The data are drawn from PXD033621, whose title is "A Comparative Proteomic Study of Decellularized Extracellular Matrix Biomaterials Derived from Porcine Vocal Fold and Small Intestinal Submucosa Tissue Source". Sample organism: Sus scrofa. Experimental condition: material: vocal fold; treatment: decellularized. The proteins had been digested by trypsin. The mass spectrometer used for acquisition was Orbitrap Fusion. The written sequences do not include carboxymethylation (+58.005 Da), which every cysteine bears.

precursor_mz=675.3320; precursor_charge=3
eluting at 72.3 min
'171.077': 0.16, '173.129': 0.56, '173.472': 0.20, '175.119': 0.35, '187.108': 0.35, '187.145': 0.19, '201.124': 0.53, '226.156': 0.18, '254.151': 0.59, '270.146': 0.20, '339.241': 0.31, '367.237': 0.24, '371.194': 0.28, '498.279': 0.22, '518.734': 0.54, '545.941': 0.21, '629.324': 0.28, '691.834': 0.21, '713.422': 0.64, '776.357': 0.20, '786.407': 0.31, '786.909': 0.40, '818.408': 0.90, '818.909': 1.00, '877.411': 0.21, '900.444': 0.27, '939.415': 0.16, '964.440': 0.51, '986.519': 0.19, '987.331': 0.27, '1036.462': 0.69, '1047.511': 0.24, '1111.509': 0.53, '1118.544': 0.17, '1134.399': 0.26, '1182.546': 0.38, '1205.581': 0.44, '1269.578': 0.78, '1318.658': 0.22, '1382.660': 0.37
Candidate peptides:
- LSSTPGVISAFSTM[Oxidation]MSVHR | more likely than not, 80%
- LSSTPGVISAFSTMM[Oxidation]SVHR | less likely, 10%
Localization is not certain.
Neutral mass: 2022.974 Da
Assignments, taking the likeliest candidate:
a2 173.129
y1 175.119
int. SV 187.108
b2 201.124
int. PGV 254.151
b3-H2O 270.146
int. PGVI 367.237
b4-H2O 371.194
y4 498.279
y5 629.324
y12++ 691.834
y6 776.357
y15-CH4SO++ 786.407
y15-CH4SO++ M+1 786.909
y15++ 818.408
y15++ M+1 818.909
y7 877.411
y8-CH4SO 900.444
y8 964.440
y9-CH4SO 1047.511
y9 1111.509
y10-CH4SO 1118.544
y10 1182.546
y11-CH4SO 1205.581
y11 1269.578
y12-CH4SO 1318.658
y12 1382.660